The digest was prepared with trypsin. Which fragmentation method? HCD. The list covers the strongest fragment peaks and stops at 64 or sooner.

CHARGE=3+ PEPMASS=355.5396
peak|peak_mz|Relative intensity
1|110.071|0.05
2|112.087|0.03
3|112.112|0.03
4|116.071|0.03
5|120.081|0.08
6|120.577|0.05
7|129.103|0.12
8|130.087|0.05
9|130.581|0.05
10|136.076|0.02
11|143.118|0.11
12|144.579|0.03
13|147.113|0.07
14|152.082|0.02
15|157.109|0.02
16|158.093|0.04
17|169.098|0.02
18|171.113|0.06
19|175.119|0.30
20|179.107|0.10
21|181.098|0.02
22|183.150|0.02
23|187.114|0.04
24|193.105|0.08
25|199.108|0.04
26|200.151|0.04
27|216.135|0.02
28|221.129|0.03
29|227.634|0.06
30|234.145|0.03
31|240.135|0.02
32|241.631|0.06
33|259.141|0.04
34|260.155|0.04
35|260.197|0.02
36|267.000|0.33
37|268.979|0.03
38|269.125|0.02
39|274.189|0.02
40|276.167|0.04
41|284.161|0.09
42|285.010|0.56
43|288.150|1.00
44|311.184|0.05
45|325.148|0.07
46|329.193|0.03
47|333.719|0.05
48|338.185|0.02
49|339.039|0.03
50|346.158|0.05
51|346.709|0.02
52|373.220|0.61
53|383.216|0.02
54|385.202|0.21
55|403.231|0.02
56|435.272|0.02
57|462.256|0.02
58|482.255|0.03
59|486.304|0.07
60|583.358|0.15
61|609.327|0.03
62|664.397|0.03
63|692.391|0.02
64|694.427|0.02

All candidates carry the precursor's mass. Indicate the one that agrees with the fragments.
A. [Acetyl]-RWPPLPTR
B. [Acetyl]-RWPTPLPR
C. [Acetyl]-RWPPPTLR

A, [Acetyl]-RWPPLPTR.

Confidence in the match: secure, 99%
Fragment matches:
175.12 y1
276.17 y2
373.22 y3
187.11 y3++
486.30 y4
583.36 y5
385.20 b2
193.11 b2++
482.26 b3
241.63 b3++
692.39 b5
157.11 y1-H2O
158.09 y1-NH3
259.14 y2-NH3
338.19 b5-NH3++
664.40 a5
112.09 imm(R-NH3)